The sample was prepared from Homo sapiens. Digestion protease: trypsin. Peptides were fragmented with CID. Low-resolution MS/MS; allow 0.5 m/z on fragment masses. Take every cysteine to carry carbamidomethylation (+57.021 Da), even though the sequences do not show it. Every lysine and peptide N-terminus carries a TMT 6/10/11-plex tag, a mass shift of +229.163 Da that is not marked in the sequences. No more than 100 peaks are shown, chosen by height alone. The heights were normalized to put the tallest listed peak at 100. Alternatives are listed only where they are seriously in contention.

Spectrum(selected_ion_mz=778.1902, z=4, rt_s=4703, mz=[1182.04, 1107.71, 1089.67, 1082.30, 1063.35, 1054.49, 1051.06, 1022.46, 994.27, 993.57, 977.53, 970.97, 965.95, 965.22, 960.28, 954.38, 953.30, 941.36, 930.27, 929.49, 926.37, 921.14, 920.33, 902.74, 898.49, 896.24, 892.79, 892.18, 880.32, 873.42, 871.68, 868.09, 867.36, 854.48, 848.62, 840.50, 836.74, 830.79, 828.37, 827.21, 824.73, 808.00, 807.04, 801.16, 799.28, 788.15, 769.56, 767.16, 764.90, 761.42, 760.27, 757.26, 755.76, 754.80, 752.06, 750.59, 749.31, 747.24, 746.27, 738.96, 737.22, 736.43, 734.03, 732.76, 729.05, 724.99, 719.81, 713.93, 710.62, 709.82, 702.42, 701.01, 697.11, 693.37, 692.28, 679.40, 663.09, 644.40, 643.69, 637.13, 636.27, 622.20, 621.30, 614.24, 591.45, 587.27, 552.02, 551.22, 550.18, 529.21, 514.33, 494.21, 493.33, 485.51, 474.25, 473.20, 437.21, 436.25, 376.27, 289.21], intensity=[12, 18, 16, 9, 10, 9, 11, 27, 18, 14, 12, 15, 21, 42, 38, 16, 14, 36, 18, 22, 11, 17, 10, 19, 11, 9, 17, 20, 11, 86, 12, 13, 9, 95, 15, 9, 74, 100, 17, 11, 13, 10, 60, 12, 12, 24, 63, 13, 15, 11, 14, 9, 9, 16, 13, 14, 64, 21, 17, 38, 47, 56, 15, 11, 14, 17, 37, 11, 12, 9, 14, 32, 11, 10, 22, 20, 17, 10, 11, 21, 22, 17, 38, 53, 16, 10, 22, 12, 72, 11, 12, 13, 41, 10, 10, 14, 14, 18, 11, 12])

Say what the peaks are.
436.25  y4
493.33  y5 +G
550.18  y6 +G
621.30  y7 +A
692.28  y8 +A
749.31  y9 +G
591.45  y15^2+
719.81  y18^2+ +SVA
529.21  b3 +SLV
736.43  b11^2+
836.74  b13^2+ +SI
929.49  b15^2+ +SV
965.22  b16^2+ +A
993.57  b17^2+ +G
1107.71  b21^2+
289.21  y3 or a1
494.21  y5 iso1
551.22  y6 iso1
622.20  y7 iso1
693.37  y8 iso1

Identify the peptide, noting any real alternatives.
SLVGLGGTKSISISVAGGGGGFGAAGGFGGR
Estimated probability: 0.99